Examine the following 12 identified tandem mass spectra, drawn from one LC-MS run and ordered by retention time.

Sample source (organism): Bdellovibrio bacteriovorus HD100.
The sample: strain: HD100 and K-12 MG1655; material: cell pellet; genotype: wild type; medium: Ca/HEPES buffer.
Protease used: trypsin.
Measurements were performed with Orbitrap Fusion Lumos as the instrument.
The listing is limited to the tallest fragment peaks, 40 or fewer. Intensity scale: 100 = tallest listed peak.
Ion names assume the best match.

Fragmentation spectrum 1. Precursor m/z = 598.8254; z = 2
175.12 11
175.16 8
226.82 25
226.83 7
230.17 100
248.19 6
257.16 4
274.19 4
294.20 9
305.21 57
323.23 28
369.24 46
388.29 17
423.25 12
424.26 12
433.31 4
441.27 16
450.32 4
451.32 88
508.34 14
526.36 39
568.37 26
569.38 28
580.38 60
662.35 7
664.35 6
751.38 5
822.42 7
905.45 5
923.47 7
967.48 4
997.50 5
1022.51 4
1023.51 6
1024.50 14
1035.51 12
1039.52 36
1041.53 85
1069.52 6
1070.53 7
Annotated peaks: {"y(1)": 175.12, "y(2)-NH3": 257.16, "y(2)": 274.19, "tag ion": 305.21, "y(6)": 662.35, "b(3)": 664.35, "b(4)": 751.38, "b(5)": 822.42, "b(6)-H2O": 905.45, "b(6)": 923.47}
Likeliest peptide: [TMTpro]-TEESATVR
ID confidence: 0.90
Lower-ranked matches: none
Modifications: a TMTpro tag on the N-terminus
Cleavages seen: 6 of 7
Protein's organism: Bdellovibrio bacteriovorus

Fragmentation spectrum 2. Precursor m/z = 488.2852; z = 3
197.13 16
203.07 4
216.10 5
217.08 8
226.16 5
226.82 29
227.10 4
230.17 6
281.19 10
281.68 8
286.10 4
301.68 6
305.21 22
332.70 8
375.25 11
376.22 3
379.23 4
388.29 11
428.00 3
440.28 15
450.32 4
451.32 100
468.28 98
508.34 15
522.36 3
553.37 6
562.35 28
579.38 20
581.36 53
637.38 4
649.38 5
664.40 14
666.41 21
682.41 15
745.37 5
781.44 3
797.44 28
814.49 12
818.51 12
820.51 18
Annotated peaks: {"int. DS": 203.07, "int. SQ": 216.10, "int. TD": 217.08, "y(1)++": 226.16, "y(2)-NH3++": 281.68, "tag ion": 305.21, "a(1)": 440.28, "y(1)": 451.32, "b(1)": 468.28, "a(2)": 553.37, "y(2)-NH3": 562.35, "y(2)": 579.38, "b(2)": 581.36, "y(3)-NH3": 649.38, "b(3)-H2O": 664.40, "y(3)": 666.41, "b(3)": 682.41, "y(4)": 781.44, "b(4)": 797.44}
Likeliest peptide: [TMTpro]-YLTDSQK[TMTpro]
ID confidence: 0.99
Lower-ranked matches: none
Modifications: a TMTpro tag on the N-terminus and a TMTpro tag on K7
Cleavages seen: 6 of 6
Protein's organism: Bdellovibrio bacteriovorus

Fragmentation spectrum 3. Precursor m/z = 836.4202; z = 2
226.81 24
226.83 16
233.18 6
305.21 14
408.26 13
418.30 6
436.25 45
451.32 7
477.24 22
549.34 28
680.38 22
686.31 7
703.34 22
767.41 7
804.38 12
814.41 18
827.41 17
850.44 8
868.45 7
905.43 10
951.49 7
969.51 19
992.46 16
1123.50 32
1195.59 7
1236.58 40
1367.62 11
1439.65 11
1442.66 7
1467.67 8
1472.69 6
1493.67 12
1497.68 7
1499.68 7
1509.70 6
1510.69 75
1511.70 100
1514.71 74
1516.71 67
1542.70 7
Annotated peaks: {"tag ion": 305.21, "a(1)": 408.26, "b(1)": 436.25, "y(4)": 477.24, "b(2)": 549.34, "b(3)": 680.38, "y(6)-NH3": 686.31, "y(6)": 703.34, "b(4)": 767.41, "y(7)": 804.38, "p-H2O++": 827.41, "b(5)-H2O": 850.44, "b(5)": 868.45, "y(8)": 905.43, "b(6)-H2O": 951.49, "b(6)": 969.51, "y(9)": 992.46, "y(10)": 1123.50, "b(8)": 1195.59, "y(11)": 1236.58}
Likeliest peptide: [TMTpro]-MIMSTTPESQSR
ID confidence: 0.99
Lower-ranked matches: none
Modifications: a TMTpro tag on the N-terminus
Cleavages seen: 7 of 11
Protein's organism: Bdellovibrio bacteriovorus

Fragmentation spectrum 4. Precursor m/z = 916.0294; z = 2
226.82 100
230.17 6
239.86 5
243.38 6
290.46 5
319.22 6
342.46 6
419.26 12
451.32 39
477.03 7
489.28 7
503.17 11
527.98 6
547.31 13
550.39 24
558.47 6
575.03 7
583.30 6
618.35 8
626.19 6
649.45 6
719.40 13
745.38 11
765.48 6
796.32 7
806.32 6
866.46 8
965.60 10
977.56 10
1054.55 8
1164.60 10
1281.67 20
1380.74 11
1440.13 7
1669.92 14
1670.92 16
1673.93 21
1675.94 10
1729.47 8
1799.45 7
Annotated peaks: {"b(1)": 419.26, "y(1)": 451.32, "b(2)": 547.31, "y(2)": 550.39, "b(3)": 618.35, "y(3)": 649.45, "b(4)": 719.40, "b(5)": 866.46, "y(6)": 965.60, "b(7)": 1054.55, "b(8)-H2O": 1164.60, "b(9)": 1281.67, "b(10)": 1380.74}
Likeliest peptide: [TMTpro]-NQATFSTQVVK[TMTpro]
ID confidence: 0.99
Lower-ranked matches: none
Modifications: a TMTpro tag on the N-terminus and a TMTpro tag on K11
Cleavages seen: 9 of 10
Protein's organism: Bdellovibrio bacteriovorus

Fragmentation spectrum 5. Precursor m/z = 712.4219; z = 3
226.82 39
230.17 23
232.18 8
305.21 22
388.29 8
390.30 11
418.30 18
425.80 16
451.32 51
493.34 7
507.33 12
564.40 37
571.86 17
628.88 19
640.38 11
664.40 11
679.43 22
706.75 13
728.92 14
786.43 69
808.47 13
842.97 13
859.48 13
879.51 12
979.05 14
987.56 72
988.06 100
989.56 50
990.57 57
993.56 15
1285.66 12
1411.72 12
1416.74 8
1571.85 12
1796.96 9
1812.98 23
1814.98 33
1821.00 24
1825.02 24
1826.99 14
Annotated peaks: {"tag ion": 305.21, "a(1)": 390.30, "b(1)": 418.30, "b(2)++": 425.80, "y(1)": 451.32, "b(3)++": 507.33, "y(2)": 564.40, "b(4)++": 571.86, "b(5)++": 628.88, "b(6)++": 664.40, "y(3)": 679.43, "p-NH3+++": 706.75, "b(7)++": 728.92, "b(8)++": 786.43, "y(4)": 808.47, "b(9)++": 842.97, "y(9)++": 859.48, "y(5)": 879.51, "y(6)": 993.56, "y(8)": 1285.66, "b(8)": 1571.85}
Likeliest peptide: [TMTpro]-LK[TMTpro]YENAEDIK[TMTpro]
ID confidence: 0.99
Lower-ranked matches: none
Modifications: a TMTpro tag on the N-terminus, a TMTpro tag on K2 and a TMTpro tag on K10
Cleavages seen: 9 of 9
Protein's organism: Bdellovibrio bacteriovorus

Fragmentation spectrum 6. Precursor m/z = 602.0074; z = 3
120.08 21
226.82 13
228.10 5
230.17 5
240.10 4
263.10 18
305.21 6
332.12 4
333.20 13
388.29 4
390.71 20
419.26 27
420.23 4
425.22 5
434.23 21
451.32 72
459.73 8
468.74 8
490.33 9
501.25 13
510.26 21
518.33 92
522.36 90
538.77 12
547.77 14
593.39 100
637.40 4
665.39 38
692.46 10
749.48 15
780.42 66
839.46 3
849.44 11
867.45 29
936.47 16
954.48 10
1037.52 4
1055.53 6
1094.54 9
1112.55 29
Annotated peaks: {"immonium F": 120.08, "int. FD": 263.10, "tag ion": 305.21, "b(1)": 419.26, "y(1)": 451.32, "a(2)": 490.33, "b(2)": 518.33, "y(2)": 522.36, "y(3)": 593.39, "a(3)": 637.40, "b(3)": 665.39, "y(4)": 692.46, "y(5)": 749.48, "b(4)": 780.42, "a(5)": 839.46, "b(5)-H2O": 849.44, "b(5)": 867.45, "b(6)-H2O": 936.47, "b(6)": 954.48, "b(7)-H2O": 1037.52, "b(7)": 1055.53, "b(8)-H2O": 1094.54, "b(8)": 1112.55}
Likeliest peptide: [TMTpro]-NVFDSSTGVAAK[TMTpro]
ID confidence: 0.99
Lower-ranked matches: none
Modifications: a TMTpro tag on the N-terminus and a TMTpro tag on K12
Cleavages seen: 11 of 11
Protein's organism: Bdellovibrio bacteriovorus

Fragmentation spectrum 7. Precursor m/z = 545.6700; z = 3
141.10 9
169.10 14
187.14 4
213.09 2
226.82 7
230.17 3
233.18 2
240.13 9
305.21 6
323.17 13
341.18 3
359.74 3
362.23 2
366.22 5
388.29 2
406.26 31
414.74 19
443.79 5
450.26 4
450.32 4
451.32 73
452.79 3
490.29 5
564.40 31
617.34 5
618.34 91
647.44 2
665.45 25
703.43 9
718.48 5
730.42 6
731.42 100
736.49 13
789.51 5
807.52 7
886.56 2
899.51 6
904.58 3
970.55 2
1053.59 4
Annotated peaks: {"int. PA-CO": 141.10, "int. PA": 169.10, "int. PD": 213.09, "int. PAA": 240.13, "tag ion": 305.21, "int. PAAT": 341.18, "y(4)-H2O++": 359.74, "b(1)": 406.26, "y(6)-H2O++": 443.79, "y(1)": 451.32, "y(6)++": 452.79, "y(2)": 564.40, "b(3)": 618.34, "y(3)-H2O": 647.44, "y(3)": 665.45, "a(4)": 703.43, "y(4)-H2O": 718.48, "b(4)": 731.42, "y(4)": 736.49, "y(5)-H2O": 789.51, "y(5)": 807.52, "y(6)-H2O": 886.56, "b(6)": 899.51, "y(6)": 904.58, "b(7)": 970.55, "b(8)-H2O": 1053.59}
Likeliest peptide: [TMTpro]-TPDLPAATLK[TMTpro]
ID confidence: 0.99
Lower-ranked matches: none
Modifications: a TMTpro tag on the N-terminus and a TMTpro tag on K10
Cleavages seen: 8 of 9
Protein's organism: Bdellovibrio bacteriovorus

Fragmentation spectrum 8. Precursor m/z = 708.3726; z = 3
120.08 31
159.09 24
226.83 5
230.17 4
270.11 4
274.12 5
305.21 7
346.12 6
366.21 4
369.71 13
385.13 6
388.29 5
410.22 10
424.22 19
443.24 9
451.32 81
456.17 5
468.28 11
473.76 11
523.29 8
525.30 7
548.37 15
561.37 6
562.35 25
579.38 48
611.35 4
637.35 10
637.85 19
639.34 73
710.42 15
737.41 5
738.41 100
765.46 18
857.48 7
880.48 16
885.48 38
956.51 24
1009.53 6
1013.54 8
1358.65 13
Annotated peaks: {"immonium F": 120.08, "immonium W": 159.09, "tag ion": 305.21, "int. TED": 346.12, "y(1)": 451.32, "b(1)": 468.28, "b(2)": 525.30, "y(2)-H2O": 561.37, "y(2)-NH3": 562.35, "y(2)": 579.38, "a(3)": 611.35, "b(3)": 639.34, "b(4)": 738.41, "y(3)": 765.46, "a(5)": 857.48, "y(4)": 880.48, "b(5)": 885.48, "b(6)": 956.51, "y(5)": 1009.53, "b(7)": 1013.54, "b(10)": 1358.65}
Likeliest peptide: [TMTpro]-YGNVFAGTEDWQK[TMTpro]
ID confidence: 0.99
Lower-ranked matches: none
Modifications: a TMTpro tag on the N-terminus and a TMTpro tag on K13
Cleavages seen: 12 of 12
Protein's organism: Bdellovibrio bacteriovorus

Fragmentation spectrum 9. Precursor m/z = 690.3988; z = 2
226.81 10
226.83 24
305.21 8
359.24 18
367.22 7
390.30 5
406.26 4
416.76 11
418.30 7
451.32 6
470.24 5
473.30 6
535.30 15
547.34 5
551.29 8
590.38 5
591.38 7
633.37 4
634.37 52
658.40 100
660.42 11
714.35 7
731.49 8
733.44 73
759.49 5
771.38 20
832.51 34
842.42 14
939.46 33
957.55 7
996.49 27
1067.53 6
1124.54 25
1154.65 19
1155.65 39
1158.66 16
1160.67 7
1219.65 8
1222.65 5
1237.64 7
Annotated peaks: {"tag ion": 305.21, "y(3)": 359.24, "a(1)": 390.30, "b(1)": 418.30, "b(2)": 547.34, "p-CH4SO++": 658.40, "b(3)": 660.42, "a(4)": 731.49, "b(4)": 759.49, "b(6)-CH4SO": 957.55}
Likeliest peptide: [TMTpro]-IEIVM[Oxidation]DALR
ID confidence: 0.90
Lower-ranked matches: none
Modifications: a TMTpro tag on the N-terminus and oxidation on M5
Cleavages seen: 5 of 8
Protein's organism: Bdellovibrio bacteriovorus

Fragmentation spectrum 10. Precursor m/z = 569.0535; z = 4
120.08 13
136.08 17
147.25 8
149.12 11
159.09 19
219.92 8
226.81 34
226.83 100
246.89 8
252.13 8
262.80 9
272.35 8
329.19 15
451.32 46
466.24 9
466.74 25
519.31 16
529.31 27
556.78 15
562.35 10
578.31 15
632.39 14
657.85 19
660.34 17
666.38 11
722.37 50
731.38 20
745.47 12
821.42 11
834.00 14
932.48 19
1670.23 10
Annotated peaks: {"immonium F": 120.08, "y(3)": 329.19, "b(5)++": 466.74, "y(5)": 529.31, "b(7)-H2O++": 556.78, "b(9)++": 657.85, "y(6)": 660.34, "b(3)": 666.38, "b(10)++": 722.37, "y(7)": 731.38, "b(5)": 932.48}
Likeliest peptide: [TMTpro]-VFDHEPTALEVAMSIGPR
ID confidence: 0.90
Lower-ranked matches: none
Modifications: a TMTpro tag on the N-terminus
Cleavages seen: 8 of 17
Protein's organism: Bdellovibrio bacteriovorus

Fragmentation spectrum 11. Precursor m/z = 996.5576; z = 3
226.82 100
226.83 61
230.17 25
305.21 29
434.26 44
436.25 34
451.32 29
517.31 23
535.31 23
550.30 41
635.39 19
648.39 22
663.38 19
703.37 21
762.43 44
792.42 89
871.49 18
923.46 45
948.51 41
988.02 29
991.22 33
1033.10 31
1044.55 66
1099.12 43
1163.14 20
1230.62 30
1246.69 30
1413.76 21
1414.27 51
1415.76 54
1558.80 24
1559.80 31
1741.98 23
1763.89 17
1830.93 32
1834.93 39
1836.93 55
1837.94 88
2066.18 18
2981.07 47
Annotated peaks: {"tag ion": 305.21, "b(1)": 436.25, "y(1)": 451.32, "b(2)": 550.30, "a(3)": 635.39, "b(3)": 663.38, "b(4)": 792.42, "y(12)++": 871.49, "b(5)": 923.46, "y(15)++": 1033.10, "y(17)++": 1163.14, "b(8)": 1246.69, "y(12)": 1741.98}
Likeliest peptide: [TMTpro]-MNIEMPILPENLNRPEIVEK[TMTpro]
ID confidence: 0.90
Lower-ranked matches: none
Modifications: a TMTpro tag on the N-terminus and a TMTpro tag on K20
Cleavages seen: 7 of 19
Protein's organism: Bdellovibrio bacteriovorus
Looks chimeric with: [TMTpro]-ETLNWPMIGEQLTR/2 at m/z 996.53, with y(4) 517.31, b(2) 535.31, b(3) 648.39, y(6) 703.37, b(4) 762.43, b(5) 948.51, y(9) 1044.55, y(10) 1230.62, y(13) 1558.80

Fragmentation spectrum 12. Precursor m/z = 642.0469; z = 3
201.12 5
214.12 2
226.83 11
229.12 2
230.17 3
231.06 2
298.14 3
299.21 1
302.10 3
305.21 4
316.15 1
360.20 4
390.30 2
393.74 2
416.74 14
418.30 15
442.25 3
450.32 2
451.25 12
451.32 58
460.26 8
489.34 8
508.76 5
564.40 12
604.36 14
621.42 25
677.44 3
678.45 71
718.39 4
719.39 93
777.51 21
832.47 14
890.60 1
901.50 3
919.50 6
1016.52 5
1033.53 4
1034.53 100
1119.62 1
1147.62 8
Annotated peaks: {"int. LS": 201.12, "int. VGG": 214.12, "int. DL": 229.12, "int. DD": 231.06, "int. DLS-H2O": 298.14, "int. ADD": 302.10, "tag ion": 305.21, "int. DLS": 316.15, "a(1)": 390.30, "b(1)": 418.30, "y(1)": 451.32, "b(2)": 489.34, "y(2)": 564.40, "b(3)": 604.36, "y(3)": 621.42, "y(4)": 678.45, "b(4)": 719.39, "y(5)": 777.51, "b(5)": 832.47, "y(6)": 890.60, "b(6)-H2O": 901.50, "b(6)": 919.50, "b(7)-H2O": 1016.52, "b(7)": 1034.53, "a(8)": 1119.62, "b(8)": 1147.62}
Likeliest peptide: [TMTpro]-IADDLSDIVGGIK[TMTpro]
ID confidence: 0.99
Lower-ranked matches: none
Modifications: a TMTpro tag on the N-terminus and a TMTpro tag on K13
Cleavages seen: 12 of 12
Protein's organism: Bdellovibrio bacteriovorus